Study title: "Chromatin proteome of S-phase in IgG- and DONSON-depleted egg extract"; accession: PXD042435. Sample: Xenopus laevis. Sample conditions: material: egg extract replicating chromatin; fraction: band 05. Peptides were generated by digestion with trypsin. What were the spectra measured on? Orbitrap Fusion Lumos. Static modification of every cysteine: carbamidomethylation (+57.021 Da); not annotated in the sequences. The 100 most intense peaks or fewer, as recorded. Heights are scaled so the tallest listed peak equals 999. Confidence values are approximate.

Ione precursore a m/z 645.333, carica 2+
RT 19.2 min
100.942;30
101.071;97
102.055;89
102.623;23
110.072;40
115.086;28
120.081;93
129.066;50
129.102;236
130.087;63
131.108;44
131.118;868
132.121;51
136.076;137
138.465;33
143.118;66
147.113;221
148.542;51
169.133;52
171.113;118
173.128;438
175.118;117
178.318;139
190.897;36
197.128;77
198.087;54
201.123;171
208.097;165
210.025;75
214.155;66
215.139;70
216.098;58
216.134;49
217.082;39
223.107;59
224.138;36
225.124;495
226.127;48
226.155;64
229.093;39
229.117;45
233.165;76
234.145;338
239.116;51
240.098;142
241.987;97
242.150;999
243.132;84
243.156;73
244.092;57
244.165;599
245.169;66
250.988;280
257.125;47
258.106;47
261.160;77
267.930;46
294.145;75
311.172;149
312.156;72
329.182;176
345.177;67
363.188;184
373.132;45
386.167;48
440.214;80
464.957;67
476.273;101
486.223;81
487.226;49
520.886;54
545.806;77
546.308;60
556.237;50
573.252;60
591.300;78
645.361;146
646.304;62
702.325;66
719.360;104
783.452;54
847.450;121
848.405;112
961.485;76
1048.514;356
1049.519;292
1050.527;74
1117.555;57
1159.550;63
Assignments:
- y1 +K, 147.113
- y2 +S, 234.145
- y3 +E, 363.188
- y4 +I, 476.273
- y5 +D, 591.300
- y6 +Q, 719.360
- y7 +E, 848.405
- y8 +L, 961.485
- y9 +S, 1048.514
- b2 +LQ, 242.150
- b3 +S, 329.182
- y1-H2O, 129.102
- y1-NH3, 130.087
- y2-H2O, 216.134
- y3-H2O, 345.177
- y6-NH3, 702.325
- y10-NH3, 1159.550
- b2-H2O, 224.138
- b2-NH3, 225.124
- b3-H2O, 311.172
- b3-NH3, 312.156
- a2, 214.155
- internal LEQD, 486.223
- imm. Q, 101.071
- imm. E, 102.055
- b2-NH3 M+1, 226.127
- internal LEQD M+1, 487.226
- y9 M+1, 1049.519
- y9 M+2, 1050.527
Top hit: LQSLEQDIESK (firm, 99%)
Bond coverage: 9 of 10; Residues the ladder does not order: L1-Q2